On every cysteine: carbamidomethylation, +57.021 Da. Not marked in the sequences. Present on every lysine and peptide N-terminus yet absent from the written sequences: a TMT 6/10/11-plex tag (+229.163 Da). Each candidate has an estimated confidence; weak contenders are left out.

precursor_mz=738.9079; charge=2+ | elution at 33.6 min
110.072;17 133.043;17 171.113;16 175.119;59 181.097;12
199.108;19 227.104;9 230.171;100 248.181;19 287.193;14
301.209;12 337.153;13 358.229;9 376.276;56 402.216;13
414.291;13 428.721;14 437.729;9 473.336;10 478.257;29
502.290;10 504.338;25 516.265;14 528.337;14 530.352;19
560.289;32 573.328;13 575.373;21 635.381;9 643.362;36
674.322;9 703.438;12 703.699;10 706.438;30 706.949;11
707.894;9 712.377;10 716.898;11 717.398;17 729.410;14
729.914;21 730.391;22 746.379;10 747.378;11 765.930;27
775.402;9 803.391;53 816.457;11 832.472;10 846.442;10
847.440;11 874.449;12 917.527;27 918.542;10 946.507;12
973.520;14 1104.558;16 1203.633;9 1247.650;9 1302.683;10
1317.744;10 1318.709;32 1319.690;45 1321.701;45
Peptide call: GSADNVTVMVVR
Conf.: confident, 99%
Chemical formula: C59[13C]4H110N17[15N]O20S
Precursor error: +2.9 ppm
Bonds covered: 7 of 11
Source protein: Integrin-linked kinase-associated serine/threonine phosphatase 2C (Ilkap, Q9Z1Z6)
Location: 378-389
Taxon: Rattus norvegicus
Stretches of unproven order: S2-D4, N5-T7
Annotated peaks:
y1	175.119
y8	917.527
b1	287.193
b4	560.289
b7	874.449
b8	973.520
b9	1104.558
b10	1203.633
b11	1302.683
p-NH3(2+)	730.391
whole tag	230.171

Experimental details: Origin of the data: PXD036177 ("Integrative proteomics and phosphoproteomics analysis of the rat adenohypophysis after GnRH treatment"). Sample: Rattus norvegicus. The sample: material: adenohypophysis; multiplexed conditions: negative control and GnRH (gonadorelin) treated. For digestion, trypsin was used. Acquisition: HCD on Q Exactive HF.